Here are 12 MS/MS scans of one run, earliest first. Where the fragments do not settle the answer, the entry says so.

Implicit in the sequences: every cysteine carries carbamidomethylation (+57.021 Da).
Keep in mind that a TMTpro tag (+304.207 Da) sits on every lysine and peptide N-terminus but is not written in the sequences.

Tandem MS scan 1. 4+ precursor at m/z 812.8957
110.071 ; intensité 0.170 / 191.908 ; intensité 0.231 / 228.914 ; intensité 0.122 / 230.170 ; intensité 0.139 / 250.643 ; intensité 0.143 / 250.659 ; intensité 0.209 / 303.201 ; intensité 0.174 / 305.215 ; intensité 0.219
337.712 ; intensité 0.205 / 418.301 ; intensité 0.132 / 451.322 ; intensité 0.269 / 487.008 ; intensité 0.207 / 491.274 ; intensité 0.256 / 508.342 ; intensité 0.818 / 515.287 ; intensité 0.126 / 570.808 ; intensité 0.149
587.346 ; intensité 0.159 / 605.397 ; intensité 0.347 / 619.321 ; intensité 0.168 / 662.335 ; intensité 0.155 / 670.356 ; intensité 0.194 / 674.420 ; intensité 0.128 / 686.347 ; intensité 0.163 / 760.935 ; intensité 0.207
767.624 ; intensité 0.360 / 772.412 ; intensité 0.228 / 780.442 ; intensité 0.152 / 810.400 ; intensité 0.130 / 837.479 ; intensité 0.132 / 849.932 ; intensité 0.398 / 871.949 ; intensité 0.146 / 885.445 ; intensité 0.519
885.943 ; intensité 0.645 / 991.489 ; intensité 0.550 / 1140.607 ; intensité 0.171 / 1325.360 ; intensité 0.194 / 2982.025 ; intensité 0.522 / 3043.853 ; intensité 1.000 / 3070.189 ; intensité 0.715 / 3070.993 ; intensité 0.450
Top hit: LNPHKDN(+0.98)DGAS(+79.97)DEAEEGGSQGK 0.40; else LN(+0.98)PHKDNDGAS(+79.97)DEAEEGGSQGK 0.35; else LNPHKDNDGAS(+79.97)DEAEEGGSQGK as its M+1 isotope 0.15
Deamidation and a 13C precursor both add about 1 Da.
Observed mass: 3247.554 Da
Peak labels, assuming the first: 110.07 -> imm H, 305.22 -> tag ion, 418.30 -> b1, 451.32 -> y1, 508.34 -> y2, 515.29 -> b8^3, 772.41 -> b8^2, 837.48 -> y6

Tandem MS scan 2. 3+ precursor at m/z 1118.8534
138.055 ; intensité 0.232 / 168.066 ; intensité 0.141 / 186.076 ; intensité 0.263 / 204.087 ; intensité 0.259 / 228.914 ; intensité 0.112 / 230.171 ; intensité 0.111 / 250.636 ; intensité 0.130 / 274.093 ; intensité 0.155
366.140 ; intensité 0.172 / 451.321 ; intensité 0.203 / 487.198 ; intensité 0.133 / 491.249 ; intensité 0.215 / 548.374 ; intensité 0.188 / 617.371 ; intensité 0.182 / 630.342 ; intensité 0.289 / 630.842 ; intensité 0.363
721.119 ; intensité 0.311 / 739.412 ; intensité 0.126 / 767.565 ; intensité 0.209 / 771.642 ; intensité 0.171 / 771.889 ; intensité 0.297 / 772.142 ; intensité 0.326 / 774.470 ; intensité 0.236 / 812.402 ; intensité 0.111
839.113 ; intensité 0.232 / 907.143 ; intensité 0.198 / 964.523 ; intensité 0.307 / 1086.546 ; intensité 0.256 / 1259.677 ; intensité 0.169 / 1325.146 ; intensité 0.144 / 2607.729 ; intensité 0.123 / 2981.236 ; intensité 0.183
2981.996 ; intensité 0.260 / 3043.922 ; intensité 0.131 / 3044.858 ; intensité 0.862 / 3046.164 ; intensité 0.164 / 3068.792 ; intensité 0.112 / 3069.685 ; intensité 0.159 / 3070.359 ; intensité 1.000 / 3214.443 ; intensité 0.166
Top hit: SRS(+79.97)PSQNSQQSFDSSSPPTPQCQK as its M+1 isotope 0.35; else SRSPSQNSQQSFDSSS(+79.97)PPTPQCQK as its M+1 isotope 0.10; else S(+79.97)RSPSQN(+0.98)SQQSFDSSSPPTPQCQK 0.10; else S(+79.97)RSPSQNSQQSFDSSSPPTPQCQK as its M+1 isotope 0.10
Observed mass: 3353.538 Da (M+1 peak)
Peak labels, assuming the first: 451.32 -> y1, 617.37 -> b3-H3PO4, 630.34 -> y8^2, 630.84 -> y8^2 iso1, 739.41 -> y3, 812.40 -> b4, 964.52 -> y5, 1259.68 -> y8

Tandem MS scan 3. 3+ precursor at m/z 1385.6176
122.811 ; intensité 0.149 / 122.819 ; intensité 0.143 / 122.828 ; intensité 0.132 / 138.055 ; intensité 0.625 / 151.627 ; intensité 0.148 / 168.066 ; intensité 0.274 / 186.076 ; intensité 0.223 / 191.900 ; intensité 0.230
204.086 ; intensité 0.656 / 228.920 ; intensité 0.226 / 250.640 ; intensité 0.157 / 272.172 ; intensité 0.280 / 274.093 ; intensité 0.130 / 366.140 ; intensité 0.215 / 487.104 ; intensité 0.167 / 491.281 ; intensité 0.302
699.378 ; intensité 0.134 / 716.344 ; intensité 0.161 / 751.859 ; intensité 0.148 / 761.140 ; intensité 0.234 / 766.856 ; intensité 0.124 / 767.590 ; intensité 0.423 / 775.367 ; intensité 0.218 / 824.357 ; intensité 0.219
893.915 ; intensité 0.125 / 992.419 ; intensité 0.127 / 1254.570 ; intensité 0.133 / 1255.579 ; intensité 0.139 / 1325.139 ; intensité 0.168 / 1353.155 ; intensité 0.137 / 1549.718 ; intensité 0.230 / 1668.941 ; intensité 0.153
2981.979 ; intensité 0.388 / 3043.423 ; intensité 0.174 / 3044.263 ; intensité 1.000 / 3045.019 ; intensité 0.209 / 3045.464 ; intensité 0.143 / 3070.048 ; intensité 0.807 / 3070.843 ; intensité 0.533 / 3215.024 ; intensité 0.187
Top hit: EGAHTSGASEEAAAGSSESGSTLQ(+0.98)PPSADSTPDVNQS(+79.97)PR 0.30; else EGAHTSGASEEAAAGSSESGSTLQPPSADSTPDVNQS(+79.97)PR as its M+1 isotope 0.25
Deamidation and a 13C precursor both add about 1 Da.
Observed mass: 4153.831 Da
Peak labels, assuming the first: 272.17 -> y2, 491.28 -> b2, 699.38 -> b4, 716.34 -> b12^2, 751.86 -> b13^2, 775.37 -> y15-H3PO4^2, 824.36 -> y15^2, 893.92 -> b17-H2O^2, 992.42 -> y8, 1254.57 -> b24^2, 1549.72 -> y15-H3PO4

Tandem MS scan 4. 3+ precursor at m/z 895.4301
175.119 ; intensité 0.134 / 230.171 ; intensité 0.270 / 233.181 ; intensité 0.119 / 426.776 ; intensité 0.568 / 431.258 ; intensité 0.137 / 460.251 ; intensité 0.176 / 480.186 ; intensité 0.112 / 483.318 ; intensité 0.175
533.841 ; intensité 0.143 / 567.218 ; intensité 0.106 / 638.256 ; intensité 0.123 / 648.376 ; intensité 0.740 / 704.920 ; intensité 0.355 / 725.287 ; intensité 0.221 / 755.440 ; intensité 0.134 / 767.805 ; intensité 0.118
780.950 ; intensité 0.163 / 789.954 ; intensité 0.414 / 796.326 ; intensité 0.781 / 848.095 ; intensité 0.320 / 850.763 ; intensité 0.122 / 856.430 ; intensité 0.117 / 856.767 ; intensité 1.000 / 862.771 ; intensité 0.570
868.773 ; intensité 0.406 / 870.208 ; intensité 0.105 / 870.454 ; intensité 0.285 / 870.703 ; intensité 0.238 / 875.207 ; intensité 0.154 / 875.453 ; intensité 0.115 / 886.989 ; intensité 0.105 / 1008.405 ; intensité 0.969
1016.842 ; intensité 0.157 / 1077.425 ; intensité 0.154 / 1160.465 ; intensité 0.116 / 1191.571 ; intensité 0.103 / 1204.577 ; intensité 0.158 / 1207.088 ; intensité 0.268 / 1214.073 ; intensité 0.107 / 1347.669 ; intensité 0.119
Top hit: KDLTGGDLTS(+79.97)PDASASSCGR as its M+1 isotope 0.65; else KDLTGGDLTSPDAS(+79.97)ASSCGR as its M+1 isotope 0.10; else KDLTGGDLTSPDASAS(+79.97)SCGR as its M+1 isotope 0.05
These differ only in where the modification sits.
Observed mass: 2683.268 Da (M+1 peak)
Peak labels, assuming the first: 175.12 -> y1, 426.78 -> b2^2, 483.32 -> b3^2, 533.84 -> b4^2, 648.38 -> b7^2, 704.92 -> b8^2, 755.44 -> b9^2, 789.95 -> b10-H3PO4^2

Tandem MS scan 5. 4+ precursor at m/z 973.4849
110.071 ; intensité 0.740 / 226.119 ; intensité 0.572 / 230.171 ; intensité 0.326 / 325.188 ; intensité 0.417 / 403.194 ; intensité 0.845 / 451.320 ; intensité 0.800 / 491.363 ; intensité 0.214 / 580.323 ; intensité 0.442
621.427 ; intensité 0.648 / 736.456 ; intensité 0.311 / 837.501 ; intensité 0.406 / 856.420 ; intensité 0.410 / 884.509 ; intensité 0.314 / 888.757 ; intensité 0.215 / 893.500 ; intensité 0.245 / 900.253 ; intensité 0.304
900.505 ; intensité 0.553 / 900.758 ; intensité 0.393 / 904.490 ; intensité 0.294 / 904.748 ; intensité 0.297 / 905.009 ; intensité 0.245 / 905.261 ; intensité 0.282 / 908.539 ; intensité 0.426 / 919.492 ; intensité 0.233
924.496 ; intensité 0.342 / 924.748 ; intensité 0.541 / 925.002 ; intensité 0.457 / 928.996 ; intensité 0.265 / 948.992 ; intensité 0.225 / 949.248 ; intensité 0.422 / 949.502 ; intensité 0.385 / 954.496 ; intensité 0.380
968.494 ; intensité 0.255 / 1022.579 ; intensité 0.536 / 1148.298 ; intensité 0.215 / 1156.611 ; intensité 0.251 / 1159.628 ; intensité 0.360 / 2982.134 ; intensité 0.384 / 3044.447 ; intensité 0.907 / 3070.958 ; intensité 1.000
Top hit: RKSS(+79.97)S(+79.97)S(+79.97)VHLM(+15.99)EPQTTVVHNATDGIK 0.15; else RKS(+79.97)S(+79.97)SS(+79.97)VHLM(+15.99)EPQTTVVHNATDGIK 0.10; else RKS(+79.97)SS(+79.97)S(+79.97)VHLM(+15.99)EPQTTVVHNATDGIK 0.10; else RKS(+79.97)S(+79.97)S(+79.97)SVHLM(+15.99)EPQTTVVHNATDGIK 0.05
These differ only in where the modification sits.
Observed mass: 3889.910 Da
Peak labels, assuming the first: 110.07 -> imm H, 451.32 -> y1, 580.32 -> y8^2, 621.43 -> y3, 736.46 -> y4, 837.50 -> y5, 908.54 -> y6, 948.99 -> prec-H3PO4^4, 949.25 -> prec-H3PO4^4 iso1, 949.50 -> prec-H3PO4^4 iso2, 1022.58 -> y7

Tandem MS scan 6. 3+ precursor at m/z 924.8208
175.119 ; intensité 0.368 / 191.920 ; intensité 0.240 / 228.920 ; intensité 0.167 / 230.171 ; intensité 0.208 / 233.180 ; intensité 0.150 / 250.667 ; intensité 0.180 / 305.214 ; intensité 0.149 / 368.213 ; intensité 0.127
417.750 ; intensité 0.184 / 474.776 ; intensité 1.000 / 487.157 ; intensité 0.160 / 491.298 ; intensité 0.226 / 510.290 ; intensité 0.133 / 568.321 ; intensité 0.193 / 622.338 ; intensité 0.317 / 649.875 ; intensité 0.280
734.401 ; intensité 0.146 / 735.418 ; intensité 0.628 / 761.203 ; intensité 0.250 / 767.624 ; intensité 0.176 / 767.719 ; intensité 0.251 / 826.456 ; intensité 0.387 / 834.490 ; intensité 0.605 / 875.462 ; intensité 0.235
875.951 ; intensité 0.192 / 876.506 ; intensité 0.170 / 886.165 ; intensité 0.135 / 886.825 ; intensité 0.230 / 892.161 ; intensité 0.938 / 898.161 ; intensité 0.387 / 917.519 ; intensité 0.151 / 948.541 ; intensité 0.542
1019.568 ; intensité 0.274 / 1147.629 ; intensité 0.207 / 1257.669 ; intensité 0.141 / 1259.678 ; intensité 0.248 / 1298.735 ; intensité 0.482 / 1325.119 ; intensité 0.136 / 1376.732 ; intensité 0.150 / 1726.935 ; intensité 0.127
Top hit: SETLVNAQQTPLGT(+79.97)PKEN(+0.98)R 0.90
PTMs: phosphorylation on T14 and deamidation on N18; Observed mass: 2771.441 Da; Order taken from the database: S1-T3, Q9-T10, P11-T14, P15-N18
Peak labels: 175.12 -> y1, 305.21 -> tag ion, 474.78 -> y5^2, 622.34 -> b3, 649.88 -> y9-H3PO4^2, 735.42 -> b4, 834.49 -> b5, 892.16 -> prec-H3PO4^3, 948.54 -> b6, 1019.57 -> b7, 1147.63 -> b8, 1257.67 -> b9-H2O, 1298.74 -> y9-H3PO4, 1376.73 -> b10, 1726.94 -> b14-H3PO4

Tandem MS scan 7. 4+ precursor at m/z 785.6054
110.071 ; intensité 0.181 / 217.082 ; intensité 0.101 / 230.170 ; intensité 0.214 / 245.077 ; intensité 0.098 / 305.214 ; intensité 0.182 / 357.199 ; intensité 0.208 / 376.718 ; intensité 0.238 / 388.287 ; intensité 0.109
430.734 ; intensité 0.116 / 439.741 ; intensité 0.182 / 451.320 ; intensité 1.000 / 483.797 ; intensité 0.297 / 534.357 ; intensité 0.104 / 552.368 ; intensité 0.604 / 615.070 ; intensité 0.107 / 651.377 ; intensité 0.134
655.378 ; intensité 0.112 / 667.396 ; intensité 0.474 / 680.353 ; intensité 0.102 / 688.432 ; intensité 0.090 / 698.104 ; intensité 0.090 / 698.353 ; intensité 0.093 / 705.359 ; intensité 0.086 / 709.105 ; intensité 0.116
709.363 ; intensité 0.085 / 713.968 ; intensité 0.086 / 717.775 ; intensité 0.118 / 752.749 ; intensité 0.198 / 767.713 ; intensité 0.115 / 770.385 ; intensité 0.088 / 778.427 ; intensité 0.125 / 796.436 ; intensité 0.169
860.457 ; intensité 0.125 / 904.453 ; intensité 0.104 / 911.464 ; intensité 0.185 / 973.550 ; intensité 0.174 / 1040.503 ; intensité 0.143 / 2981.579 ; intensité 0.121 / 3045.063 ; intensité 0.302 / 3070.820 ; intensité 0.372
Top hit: DGVHFLPHASSSAQS(+79.97)PCGS(+79.97)PGM(+15.99)K as its M+1 isotope 0.70; else DGVHFLPHAS(+79.97)SSAQSPCGS(+79.97)PGM(+15.99)K as its M+1 isotope 0.05; else DGVHFLPHASS(+79.97)SAQSPCGS(+79.97)PGM(+15.99)K as its M+1 isotope 0.05; else DGVHFLPHASSS(+79.97)AQSPCGS(+79.97)PGM(+15.99)K as its M+1 isotope 0.05
These differ only in where the modification sits.
Observed mass: 3138.392 Da (M+1 peak)
Peak labels, assuming the first: 110.07 -> imm H, 305.21 -> tag ion, 357.20 -> b4^2, 376.72 -> y4^2, 430.73 -> b5^2, 439.74 -> y6-H3PO4^2, 451.32 -> y1, 534.36 -> y2-CH4SO, 655.38 -> y3, 688.43 -> y4-CH4SO, 860.46 -> b5, 904.45 -> b15-H3PO4^2, 973.55 -> b6

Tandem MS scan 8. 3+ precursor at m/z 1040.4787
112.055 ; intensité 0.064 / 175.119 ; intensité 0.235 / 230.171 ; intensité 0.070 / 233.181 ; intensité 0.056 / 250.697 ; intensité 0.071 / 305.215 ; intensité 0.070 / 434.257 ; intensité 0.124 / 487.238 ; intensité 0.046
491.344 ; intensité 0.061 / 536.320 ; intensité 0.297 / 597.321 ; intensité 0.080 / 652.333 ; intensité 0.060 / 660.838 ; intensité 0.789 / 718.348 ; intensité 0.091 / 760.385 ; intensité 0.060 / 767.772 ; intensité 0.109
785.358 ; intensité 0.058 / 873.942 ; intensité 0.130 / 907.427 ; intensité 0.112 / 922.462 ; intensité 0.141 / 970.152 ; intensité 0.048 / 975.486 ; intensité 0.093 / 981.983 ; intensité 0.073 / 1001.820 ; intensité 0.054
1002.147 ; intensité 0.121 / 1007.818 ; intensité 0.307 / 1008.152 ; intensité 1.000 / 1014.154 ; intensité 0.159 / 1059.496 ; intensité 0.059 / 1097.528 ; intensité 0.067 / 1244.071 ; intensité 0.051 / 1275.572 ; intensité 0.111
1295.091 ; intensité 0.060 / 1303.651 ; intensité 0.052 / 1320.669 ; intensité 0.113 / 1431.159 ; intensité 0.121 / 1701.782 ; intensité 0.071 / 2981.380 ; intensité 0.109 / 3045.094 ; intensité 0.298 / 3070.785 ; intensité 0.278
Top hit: EYYSTESEPLT(+79.97)N(+0.98)GGQRPSSDTFLR 0.90
PTMs: phosphorylation on T11 and deamidation on N12; Observed mass: 3118.414 Da; Order taken from the database: S4-T11, G13-R16, P17-D20, T21-L23
Peak labels: 175.12 -> y1, 305.22 -> tag ion, 434.26 -> b1, 536.32 -> y4, 597.32 -> b2, 660.84 -> y12^2, 718.35 -> y13^2, 760.39 -> b3, 922.46 -> y8, 1007.82 -> prec-H3PO4^3, 1008.15 -> prec-H3PO4^3 iso1, 1059.50 -> b6-H2O, 1275.57 -> b8-H2O, 1303.65 -> y12-NH3, 1320.67 -> y12, 1701.78 -> b12-H3PO4

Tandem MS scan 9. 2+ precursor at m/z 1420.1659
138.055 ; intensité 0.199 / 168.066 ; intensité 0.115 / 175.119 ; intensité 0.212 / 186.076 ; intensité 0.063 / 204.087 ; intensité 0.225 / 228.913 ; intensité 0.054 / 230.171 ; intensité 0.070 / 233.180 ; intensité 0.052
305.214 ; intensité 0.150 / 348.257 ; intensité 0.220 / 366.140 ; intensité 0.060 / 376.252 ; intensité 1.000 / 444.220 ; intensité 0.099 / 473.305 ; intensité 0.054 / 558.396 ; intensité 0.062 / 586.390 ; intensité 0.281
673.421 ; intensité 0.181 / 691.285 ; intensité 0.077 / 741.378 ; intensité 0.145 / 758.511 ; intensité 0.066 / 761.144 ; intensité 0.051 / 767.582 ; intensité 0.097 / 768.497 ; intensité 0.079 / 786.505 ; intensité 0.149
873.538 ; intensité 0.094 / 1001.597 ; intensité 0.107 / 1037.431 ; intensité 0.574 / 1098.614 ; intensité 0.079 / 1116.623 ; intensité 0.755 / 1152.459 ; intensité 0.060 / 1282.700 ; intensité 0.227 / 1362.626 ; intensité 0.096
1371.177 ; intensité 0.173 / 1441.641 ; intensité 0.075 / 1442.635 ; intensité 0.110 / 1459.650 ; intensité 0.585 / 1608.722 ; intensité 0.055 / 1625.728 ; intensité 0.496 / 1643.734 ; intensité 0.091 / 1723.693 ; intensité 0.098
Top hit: APISLSQDPS(+79.97)PPLN(+0.98)GSTTSCGPDR 0.90
PTMs: phosphorylation on S10 and deamidation on N14; Observed mass: 2838.317 Da; Order taken from the database: P9-S10, P11-L13, G15-T18, S19-C20, G21-D23
Peak labels: 175.12 -> y1, 305.21 -> tag ion, 348.26 -> a1, 376.25 -> b1, 444.22 -> y4, 473.31 -> b2, 558.40 -> a3, 586.39 -> b3, 673.42 -> b4, 691.29 -> y6, 758.51 -> a5, 768.50 -> b5-H2O, 786.51 -> b5, 873.54 -> b6, 1001.60 -> b7, 1037.43 -> y10, 1098.61 -> b8-H2O, 1116.62 -> b8, 1152.46 -> y11, 1282.70 -> b10-H3PO4, 1371.18 -> prec-H3PO4^2, 1441.64 -> y14-H2O, 1442.64 -> y14-NH3, 1459.65 -> y14, 1625.73 -> y16-H3PO4, 1723.69 -> y16

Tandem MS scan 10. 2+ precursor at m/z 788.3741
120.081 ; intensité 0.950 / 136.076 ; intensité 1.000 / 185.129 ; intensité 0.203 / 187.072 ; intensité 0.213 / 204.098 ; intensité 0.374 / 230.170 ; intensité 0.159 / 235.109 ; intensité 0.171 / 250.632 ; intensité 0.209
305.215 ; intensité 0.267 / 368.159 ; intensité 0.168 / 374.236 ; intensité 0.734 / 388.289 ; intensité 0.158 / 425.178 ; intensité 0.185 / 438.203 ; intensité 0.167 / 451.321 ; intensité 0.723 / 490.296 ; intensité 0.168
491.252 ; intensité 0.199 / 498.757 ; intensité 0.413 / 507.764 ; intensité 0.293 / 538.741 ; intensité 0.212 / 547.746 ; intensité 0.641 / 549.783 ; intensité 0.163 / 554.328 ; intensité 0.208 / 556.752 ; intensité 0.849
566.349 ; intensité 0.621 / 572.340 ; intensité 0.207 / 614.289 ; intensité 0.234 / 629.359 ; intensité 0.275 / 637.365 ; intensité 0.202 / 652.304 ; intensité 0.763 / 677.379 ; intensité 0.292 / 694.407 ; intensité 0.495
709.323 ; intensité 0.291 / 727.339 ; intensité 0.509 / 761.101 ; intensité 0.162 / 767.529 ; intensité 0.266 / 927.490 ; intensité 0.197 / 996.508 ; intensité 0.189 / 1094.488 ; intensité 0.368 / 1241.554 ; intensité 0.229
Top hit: S(+79.97)PTGPSNSFLAN 0.90
PTMs: phosphorylation on S1; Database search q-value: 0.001; Observed mass: 1574.734 Da; Order taken from the database: S1-G4, P5-L10, A11-N12
Peak labels: 120.08 -> imm F, 187.07 -> y2-NH3, 204.10 -> y2, 305.22 -> tag ion, 572.34 -> b3-H3PO4, 629.36 -> b4-H3PO4, 652.30 -> b3-H2O, 709.32 -> b4-H2O, 727.34 -> b4, 927.49 -> b7-H3PO4, 1094.49 -> b8-H2O, 1241.55 -> b9-H2O

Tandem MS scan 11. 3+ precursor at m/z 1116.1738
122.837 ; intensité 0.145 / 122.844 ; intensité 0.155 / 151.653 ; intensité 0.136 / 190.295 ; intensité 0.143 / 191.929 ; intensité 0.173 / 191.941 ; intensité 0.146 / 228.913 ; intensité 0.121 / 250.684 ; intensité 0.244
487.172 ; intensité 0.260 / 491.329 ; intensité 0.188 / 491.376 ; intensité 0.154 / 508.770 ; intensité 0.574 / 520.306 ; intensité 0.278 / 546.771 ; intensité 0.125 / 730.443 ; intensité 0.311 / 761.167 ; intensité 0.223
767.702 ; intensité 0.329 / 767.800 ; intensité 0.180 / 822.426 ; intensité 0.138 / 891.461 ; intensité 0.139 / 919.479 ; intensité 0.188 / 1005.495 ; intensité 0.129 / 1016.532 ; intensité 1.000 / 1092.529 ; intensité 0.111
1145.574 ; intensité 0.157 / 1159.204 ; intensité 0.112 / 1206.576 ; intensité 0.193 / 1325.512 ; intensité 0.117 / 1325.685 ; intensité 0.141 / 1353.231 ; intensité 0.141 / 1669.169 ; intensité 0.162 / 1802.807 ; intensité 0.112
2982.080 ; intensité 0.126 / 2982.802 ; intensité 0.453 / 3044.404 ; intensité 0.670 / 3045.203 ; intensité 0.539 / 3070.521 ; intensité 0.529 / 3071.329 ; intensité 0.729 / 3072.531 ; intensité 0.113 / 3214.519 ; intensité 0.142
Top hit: AGSPLCN(+0.98)S(+79.97)NLQDSEEDVEPPSYHLFR 0.75; else AGSPLCNS(+79.97)NLQDSEEDVEPPSYHLFR as its M+1 isotope 0.10
Deamidation and a 13C precursor both add about 1 Da.
Observed mass: 3345.500 Da
Peak labels, assuming the first: 508.77 -> y8^2, 520.31 -> b3, 730.44 -> b5, 822.43 -> y6, 919.48 -> y7, 1005.50 -> b7, 1016.53 -> y8, 1145.57 -> y9

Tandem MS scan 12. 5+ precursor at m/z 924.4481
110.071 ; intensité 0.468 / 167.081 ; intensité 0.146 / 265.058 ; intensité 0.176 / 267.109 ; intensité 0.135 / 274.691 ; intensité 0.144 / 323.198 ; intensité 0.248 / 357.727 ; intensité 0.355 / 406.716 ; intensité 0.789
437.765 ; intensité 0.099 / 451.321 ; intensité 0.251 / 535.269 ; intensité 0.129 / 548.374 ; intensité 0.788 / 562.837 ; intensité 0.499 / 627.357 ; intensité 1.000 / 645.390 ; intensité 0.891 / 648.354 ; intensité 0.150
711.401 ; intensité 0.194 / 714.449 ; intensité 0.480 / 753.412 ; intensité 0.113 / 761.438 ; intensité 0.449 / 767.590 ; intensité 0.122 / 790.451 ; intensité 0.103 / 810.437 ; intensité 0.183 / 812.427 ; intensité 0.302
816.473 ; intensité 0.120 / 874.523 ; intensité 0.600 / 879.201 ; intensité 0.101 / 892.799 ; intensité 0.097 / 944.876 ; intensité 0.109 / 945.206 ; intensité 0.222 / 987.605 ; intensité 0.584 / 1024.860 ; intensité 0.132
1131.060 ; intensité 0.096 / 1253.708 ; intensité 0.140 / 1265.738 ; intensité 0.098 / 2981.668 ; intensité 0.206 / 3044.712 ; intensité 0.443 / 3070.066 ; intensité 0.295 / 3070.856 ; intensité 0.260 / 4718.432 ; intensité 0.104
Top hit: DDILIIHEPAPLPGPVKDHT(+79.97)T(+79.97)PS(+79.97)ENGDVPS(+79.97)PK 0.70
Observed mass: 4617.204 Da
Peak labels: 110.07 -> imm H, 265.06 -> internal-PS(+79.97), 267.11 -> internal-HE, 274.69 -> y2^2, 357.73 -> y4-H3PO4^2, 406.72 -> y4^2, 451.32 -> y1, 535.27 -> b2, 548.37 -> y2, 562.84 -> b7^2, 627.36 -> b8^2, 648.35 -> b3, 711.40 -> b10^2, 714.45 -> y4-H3PO4, 761.44 -> b4, 812.43 -> y4, 816.47 -> b12^2, 874.52 -> b5, 987.61 -> b6, 1253.71 -> b8

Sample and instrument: Source organism: Mus musculus. Whole brains snap-frozen, trypsin-digested, fractionated by solid-phase extraction; phosphopeptides enriched by site-specific antibody immunoaffinity (protein A beads); LC-MS/MS on Orbitrap Fusion. The digesting enzyme was trypsin. Spectra were recorded on Orbitrap Fusion using HCD fragmentation.